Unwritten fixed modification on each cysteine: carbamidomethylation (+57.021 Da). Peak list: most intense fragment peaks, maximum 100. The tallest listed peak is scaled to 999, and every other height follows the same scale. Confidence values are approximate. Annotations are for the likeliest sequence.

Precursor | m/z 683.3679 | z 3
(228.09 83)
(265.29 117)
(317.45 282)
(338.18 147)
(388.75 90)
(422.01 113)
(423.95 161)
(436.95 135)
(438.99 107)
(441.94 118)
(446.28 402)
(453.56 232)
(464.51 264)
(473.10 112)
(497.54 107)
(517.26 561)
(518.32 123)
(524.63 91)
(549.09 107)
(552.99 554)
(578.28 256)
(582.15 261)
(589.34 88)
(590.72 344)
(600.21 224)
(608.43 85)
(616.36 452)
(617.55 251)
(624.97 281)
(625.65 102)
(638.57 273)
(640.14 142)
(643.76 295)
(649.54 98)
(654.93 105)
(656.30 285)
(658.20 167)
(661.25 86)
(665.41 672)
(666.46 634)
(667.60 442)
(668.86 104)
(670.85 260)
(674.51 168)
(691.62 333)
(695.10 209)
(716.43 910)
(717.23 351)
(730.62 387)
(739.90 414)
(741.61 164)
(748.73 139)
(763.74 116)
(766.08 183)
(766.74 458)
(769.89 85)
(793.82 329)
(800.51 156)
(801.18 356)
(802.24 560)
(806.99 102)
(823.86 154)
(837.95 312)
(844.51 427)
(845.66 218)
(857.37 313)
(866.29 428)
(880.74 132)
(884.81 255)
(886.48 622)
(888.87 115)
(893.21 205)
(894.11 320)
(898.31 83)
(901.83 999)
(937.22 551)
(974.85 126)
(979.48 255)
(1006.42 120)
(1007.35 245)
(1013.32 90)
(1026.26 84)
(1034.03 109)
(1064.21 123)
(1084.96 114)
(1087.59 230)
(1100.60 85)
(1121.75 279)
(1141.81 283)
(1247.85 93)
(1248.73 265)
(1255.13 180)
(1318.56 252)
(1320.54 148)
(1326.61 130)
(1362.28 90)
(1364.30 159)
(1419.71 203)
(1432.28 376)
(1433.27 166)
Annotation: 446.28: y4; 517.26: y5; 616.36: y6; 800.51: y8; 578.28: y12^2; 691.62: y14^2; 748.73: y15^2; 886.48: y17^2; 1006.42: b8; 1248.73: b11; 624.97: b11^2; 766.74: b14^2; 802.24: b15^2; 866.29: b16^2; 901.83: b17^2; 228.09: y2-H2O; 857.37: b16-H2O^2; 518.32: y5 13C
Peptide: YLYLNPEIGGQIAVAEAAR
How sure: 0.99
Other possibilities: none
PTMs: none | Mass error: +3.9 ppm | Explained intensity: 27% | Measured neutral mass: 2047.082 Da

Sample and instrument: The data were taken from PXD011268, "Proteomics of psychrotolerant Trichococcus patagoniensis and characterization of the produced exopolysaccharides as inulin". Source organism: Trichococcus patagoniensis. Cells lysed by French press; 40 µg protein run briefly on SDS gel, Coomassie stained, reduced and carbamidomethylated, cut into 4 slices, in-gel trypsin digestion; nanoLC–LTQ-Orbitrap XL MS/MS. The sample: strain: DSM 18806T; material: cells; treatment: growth at 30 °C; extract: French press lysate, in-gel tryptic digest; fraction: gel slice a. Digestion: trypsin. Fragmentation = CID. Expect fragment mass errors of up to 0.5 m/z.